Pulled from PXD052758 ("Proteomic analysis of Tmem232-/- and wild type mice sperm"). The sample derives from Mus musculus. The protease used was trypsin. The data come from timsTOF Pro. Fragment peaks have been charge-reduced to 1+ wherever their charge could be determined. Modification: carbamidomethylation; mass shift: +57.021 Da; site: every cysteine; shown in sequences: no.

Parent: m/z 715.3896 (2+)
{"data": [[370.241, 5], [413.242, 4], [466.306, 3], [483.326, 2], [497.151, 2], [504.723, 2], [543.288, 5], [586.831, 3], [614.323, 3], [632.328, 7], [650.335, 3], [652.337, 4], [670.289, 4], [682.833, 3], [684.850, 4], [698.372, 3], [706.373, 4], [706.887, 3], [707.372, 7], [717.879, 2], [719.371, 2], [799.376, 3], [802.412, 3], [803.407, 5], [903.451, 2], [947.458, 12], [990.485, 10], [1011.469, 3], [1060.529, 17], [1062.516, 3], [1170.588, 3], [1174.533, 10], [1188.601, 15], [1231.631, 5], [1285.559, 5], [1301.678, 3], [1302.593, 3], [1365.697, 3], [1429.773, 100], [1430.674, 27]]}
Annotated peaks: y5 (632.33), y6 +S (719.37), y8 +NN (947.46), y9 +I (1060.53), y10 +Q (1188.60), y11 +I (1301.68), b3 +KIQ (370.24), b4 +I (483.33), y5-H2O (614.32), y10-H2O (1170.59), b4-NH3 (466.31), p-H2O++ (706.37), p-NH3++ (706.89), p (1429.77)
Proposed sequence: KIQINNSENTLR 0.99
PTMs: none
Chemical formula: C59H104N20O21
Monoisotopic mass: 1428.7685 Da
Intensity explained: 59%
Bond coverage: 6 of 11
From protein: Laminin subunit alpha-4 (Lama4, P97927)
Residues: 329-340
Order not fixed by the main ion series: E8-R12